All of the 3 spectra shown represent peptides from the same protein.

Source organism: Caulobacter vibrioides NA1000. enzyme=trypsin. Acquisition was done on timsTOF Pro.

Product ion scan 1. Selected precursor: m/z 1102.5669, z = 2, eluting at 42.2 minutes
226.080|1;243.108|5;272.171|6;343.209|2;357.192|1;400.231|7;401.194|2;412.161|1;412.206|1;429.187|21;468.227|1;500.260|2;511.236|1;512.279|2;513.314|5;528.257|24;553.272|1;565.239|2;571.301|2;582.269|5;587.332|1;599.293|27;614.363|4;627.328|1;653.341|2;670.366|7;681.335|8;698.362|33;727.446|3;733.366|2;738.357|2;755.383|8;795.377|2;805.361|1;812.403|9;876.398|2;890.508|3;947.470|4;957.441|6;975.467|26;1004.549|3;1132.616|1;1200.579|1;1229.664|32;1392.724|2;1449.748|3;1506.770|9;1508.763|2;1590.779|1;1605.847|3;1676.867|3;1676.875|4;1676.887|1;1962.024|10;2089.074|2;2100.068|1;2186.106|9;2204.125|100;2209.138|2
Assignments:
272.171,y2
343.209,y3
400.231,y4
513.314,y5
614.363,y6
727.446,y7
890.508,y8
1004.549,y9
1132.616,y11
1229.664,y12
1392.724,y13
1449.748,y14
1506.770,y15
1605.847,y16
1676.875,y17
1962.024,y19
243.108,b2
429.187,b3
528.257,b4
599.293,b5
698.362,b6
755.383,b7
812.403,b8
975.467,b9
1200.579,b12
1590.779,b15
226.080,b2-17
412.161,b3-17
582.269,b5-17
681.335,b6-17
738.357,b7-17
795.377,b8-17
401.194,a3
500.260,a4
571.301,a5
670.366,a6
947.470,a9
2204.125,p
357.192,int. WVA
Interpretation: NQWVAVGGYPGANYLTLGAPR, very strong

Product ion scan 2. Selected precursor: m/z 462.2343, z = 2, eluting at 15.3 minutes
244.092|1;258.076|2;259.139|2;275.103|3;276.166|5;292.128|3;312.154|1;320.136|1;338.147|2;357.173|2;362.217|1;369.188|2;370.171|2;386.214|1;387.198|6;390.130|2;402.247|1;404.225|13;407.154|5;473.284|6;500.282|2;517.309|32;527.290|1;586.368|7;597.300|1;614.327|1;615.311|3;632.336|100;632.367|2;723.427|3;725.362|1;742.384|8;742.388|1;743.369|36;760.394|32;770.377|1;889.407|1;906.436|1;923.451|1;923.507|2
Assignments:
276.166,y2
404.225,y3
517.309,y4
632.336,y5
760.394,y6
292.128,b2
407.154,b3
259.139,y2-17
386.214,y3-18
387.198,y3-17
500.282,y4-17
614.327,y5-18
615.311,y5-17
742.384,y6-18
743.369,y6-17
275.103,b2-17
390.130,b3-17
923.451,p
244.092,int. QD
357.173,int. QDI
Interpretation: YQDIQTR, very strong

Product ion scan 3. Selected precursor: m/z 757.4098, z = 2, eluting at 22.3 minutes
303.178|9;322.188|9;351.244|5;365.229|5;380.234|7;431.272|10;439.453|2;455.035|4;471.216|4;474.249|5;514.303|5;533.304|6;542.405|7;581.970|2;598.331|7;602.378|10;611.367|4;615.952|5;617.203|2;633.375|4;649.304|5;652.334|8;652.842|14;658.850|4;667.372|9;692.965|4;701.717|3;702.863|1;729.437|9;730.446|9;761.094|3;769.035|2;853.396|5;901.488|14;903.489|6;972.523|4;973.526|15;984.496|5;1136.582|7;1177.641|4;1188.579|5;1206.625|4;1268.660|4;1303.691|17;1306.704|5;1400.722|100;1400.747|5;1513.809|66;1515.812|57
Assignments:
303.178,y3
431.272,y4
729.437,y7
365.229,y7^2
901.488,y9
972.523,y10
1206.625,y12
1303.691,y13
652.334,y13^2
1400.722,y14
1268.660,b13
1513.809,p
Interpretation: LPPAYAGDQVAKGAR, very strong

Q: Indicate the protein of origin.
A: TonB-dependent receptor (CCNA_03023, A0A0H3CAJ6).

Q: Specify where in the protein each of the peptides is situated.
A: LPPAYAGDQVAKGAR (44-58), YQDIQTR (452-458), NQWVAVGGYPGANYLTLGAPR (691-711).

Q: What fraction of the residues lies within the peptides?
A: They cover 6% of the protein, 43 of its 721 residues.